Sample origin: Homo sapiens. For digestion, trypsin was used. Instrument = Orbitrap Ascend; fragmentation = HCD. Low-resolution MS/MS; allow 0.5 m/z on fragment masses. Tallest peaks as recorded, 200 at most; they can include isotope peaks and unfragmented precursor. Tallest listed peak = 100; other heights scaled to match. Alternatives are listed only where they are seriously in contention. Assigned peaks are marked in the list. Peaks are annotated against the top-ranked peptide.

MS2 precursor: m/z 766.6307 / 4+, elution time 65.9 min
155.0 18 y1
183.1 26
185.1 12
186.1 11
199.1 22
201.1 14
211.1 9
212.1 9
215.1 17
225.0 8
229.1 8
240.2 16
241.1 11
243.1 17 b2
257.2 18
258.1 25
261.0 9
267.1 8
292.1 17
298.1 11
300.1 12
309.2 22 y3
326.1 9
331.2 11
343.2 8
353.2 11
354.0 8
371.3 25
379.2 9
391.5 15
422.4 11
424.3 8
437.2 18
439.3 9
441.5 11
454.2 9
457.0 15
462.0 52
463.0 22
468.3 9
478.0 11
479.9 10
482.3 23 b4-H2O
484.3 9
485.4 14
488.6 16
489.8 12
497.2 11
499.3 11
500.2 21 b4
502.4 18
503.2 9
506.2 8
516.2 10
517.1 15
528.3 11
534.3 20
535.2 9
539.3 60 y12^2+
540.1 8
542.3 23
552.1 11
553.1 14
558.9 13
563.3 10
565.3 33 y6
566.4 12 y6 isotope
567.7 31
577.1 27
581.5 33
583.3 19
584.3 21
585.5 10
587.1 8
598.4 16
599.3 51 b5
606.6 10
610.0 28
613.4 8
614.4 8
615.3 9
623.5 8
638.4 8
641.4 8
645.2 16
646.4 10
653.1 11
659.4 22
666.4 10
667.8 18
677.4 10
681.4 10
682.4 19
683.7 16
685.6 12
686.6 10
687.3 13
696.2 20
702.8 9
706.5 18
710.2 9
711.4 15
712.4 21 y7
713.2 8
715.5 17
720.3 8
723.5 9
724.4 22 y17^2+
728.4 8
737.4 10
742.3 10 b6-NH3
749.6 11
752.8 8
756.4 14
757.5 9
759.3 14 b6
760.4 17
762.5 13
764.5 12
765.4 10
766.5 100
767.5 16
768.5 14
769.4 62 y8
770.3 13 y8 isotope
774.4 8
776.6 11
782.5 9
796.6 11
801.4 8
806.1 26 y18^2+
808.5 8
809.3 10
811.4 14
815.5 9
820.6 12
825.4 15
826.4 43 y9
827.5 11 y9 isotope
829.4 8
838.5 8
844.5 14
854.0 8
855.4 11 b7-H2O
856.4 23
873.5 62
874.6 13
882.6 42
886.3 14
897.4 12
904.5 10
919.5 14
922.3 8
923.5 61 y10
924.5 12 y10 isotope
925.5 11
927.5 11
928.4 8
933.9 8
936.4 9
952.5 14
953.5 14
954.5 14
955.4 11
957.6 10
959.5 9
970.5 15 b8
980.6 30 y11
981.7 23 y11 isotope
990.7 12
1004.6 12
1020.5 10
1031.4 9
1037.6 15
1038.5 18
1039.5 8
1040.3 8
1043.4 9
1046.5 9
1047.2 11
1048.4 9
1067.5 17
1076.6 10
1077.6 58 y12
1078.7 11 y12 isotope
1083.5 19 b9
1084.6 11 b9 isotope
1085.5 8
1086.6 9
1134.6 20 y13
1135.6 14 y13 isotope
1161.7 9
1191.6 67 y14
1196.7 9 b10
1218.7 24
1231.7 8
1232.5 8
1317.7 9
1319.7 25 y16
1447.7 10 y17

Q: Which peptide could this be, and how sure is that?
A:
* ELEQVC[+57.0215]NPIISGLYQGAGGPGPGGFGAQGPK[+8.0142] (98%)

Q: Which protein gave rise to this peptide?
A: Heat shock 70 kDa protein 1A (HSPA1A, P0DMV8), residues 598 to 628.

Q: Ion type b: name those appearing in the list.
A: b2, b4, b5, b6, b8, b9 and b10.

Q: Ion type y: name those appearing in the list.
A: y1, y3, y6, y7, y8, y9, y10, y11, y12, y13, y14, y16, y17 and y18.